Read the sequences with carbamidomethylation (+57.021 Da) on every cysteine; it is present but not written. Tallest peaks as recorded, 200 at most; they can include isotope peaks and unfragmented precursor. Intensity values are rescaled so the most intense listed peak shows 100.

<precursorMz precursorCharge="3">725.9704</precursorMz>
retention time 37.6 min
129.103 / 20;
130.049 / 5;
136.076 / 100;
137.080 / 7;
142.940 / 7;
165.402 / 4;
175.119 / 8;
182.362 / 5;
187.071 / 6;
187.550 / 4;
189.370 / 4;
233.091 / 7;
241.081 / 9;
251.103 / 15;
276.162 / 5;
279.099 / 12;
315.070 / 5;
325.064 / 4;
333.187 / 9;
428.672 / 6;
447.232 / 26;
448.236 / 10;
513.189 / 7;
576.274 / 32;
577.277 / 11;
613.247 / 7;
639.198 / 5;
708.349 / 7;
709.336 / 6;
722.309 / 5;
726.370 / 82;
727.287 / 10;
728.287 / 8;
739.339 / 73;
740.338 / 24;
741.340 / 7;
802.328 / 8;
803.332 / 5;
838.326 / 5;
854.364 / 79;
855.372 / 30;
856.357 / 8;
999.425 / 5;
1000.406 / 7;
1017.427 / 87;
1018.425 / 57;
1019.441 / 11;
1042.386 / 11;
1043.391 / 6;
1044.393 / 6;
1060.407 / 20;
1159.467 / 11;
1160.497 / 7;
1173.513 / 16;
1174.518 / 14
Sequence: EEKEDNEEGVYDYENTGR, probability 99%
Modifications: none
Chemical formula: C89H130N24O40
Source protein: Filaggrin (FLG, P20930)
Position in protein: 205-222
Precursor neutral mass: 2174.889 Da
Termini: one end was not made by the enzyme
Identified fragments: y1 at 175.119 | y3 at 333.187 | y4 at 447.232 | y5 at 576.274 | y6 at 739.339 | y7 at 854.364 | y8 at 1017.427 | y10 at 1173.513 | b9 at 1060.407 | b10 at 1159.467 | y6-17 at 722.309 | y8-18 at 999.425 | y8-17 at 1000.406 | b2-18 at 241.081 | b5-18 at 613.247 | b7-18^2+ at 428.672 | b9-18 at 1042.386 | int(EG) at 187.071 | int(YD-28) at 251.103 | int(YD) at 279.099 | immonium Y at 136.076 | immonium Y 13C at 137.080 | y4 13C at 448.236 | y5 13C at 577.277 | y6 13C at 740.338 | y6 13C2 at 741.340 | y7 13C at 855.372 | y8 13C at 1018.425 | b9-18 13C at 1043.391 | b9-18 13C2 at 1044.393 | y10 13C at 1174.518

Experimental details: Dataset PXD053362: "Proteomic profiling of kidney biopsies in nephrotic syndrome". The sample was taken from Homo sapiens. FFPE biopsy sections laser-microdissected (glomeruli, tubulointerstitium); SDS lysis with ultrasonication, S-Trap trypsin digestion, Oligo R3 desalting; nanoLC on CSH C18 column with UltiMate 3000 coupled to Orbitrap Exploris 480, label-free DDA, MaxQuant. Experimental condition: material: laser-microdissected kidney biopsy tissue (FFPE); clinical group: idiopathic nephrotic syndrome. The proteins had been digested by trypsin. Which instrument and fragmentation? Orbitrap Exploris 480 and HCD.